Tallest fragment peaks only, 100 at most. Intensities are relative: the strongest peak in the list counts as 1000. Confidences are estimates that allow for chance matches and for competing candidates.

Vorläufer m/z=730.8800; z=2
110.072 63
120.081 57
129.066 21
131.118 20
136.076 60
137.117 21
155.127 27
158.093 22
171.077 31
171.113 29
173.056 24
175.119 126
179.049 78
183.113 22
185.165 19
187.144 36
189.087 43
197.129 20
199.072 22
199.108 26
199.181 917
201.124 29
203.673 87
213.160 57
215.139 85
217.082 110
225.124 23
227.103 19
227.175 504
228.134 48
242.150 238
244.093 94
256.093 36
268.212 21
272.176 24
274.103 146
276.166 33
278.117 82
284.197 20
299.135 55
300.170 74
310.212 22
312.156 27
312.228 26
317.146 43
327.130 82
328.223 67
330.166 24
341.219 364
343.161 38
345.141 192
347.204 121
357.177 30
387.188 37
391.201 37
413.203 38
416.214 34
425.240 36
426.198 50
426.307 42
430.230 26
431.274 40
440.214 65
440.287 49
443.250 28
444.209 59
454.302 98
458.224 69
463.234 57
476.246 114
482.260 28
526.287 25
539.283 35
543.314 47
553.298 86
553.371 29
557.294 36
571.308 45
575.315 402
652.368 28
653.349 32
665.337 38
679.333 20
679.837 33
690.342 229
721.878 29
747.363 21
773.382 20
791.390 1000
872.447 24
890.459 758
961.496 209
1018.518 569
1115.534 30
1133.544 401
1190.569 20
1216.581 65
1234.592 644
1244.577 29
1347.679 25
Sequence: LLTDGAVTDVEATR - 90%
Chemical formula: C61H105N17O24; Matched intensity: 75%; Cleavages seen: 13 of 13; Species: Homo sapiens; Precursor neutral mass: 1459.745 Da
Peak identities: internal GA = 129.066, y1-NH3 = 158.093, internal AV = 171.113, internal DG = 173.056, y1 = 175.119, internal VT-H2O = 183.113, internal LT-CO = 187.144, internal TD-CO = 189.087, internal LT-H2O = 197.129, internal TD-H2O = 199.072, a2 = 199.181, internal VT = 201.124, internal LT = 215.139, internal TD = 217.082, b2 = 227.175, internal GAV = 228.134, internal DGA = 244.093, internal TDG-H2O = 256.093, internal TDG = 274.103, y2 = 276.166, b3-H2O = 310.212, internal LTD-H2O = 312.156, b3 = 328.223, internal LTD = 330.166, internal DGAV = 343.161, internal TDGA = 345.141, y3 = 347.204, internal LTDG = 387.188, b4-H2O = 425.240, b4 = 443.250, y4 = 476.246, b5-H2O = 482.260, a6 = 543.314, b6-H2O = 553.298, b6 = 571.308, y5 = 575.315, b7-H2O = 652.368, y13-H2O++ = 665.337, y6 = 690.342, precursor-H2O++ = 721.878, y7-H2O = 773.382, y7 = 791.390, y8-H2O = 872.447, y8 = 890.459, y9 = 961.496, y10 = 1018.518, y11-H2O = 1115.534, y11 = 1133.544, y12-H2O = 1216.581, y12 = 1234.592, y13 = 1347.679

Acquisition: The sample was obtained from Homo sapiens. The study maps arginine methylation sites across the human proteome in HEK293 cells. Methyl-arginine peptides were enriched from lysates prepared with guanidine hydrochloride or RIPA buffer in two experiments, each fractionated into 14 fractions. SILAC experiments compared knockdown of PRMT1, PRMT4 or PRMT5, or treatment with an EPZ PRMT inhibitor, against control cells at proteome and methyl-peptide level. The experiment used HCD for fragmentation.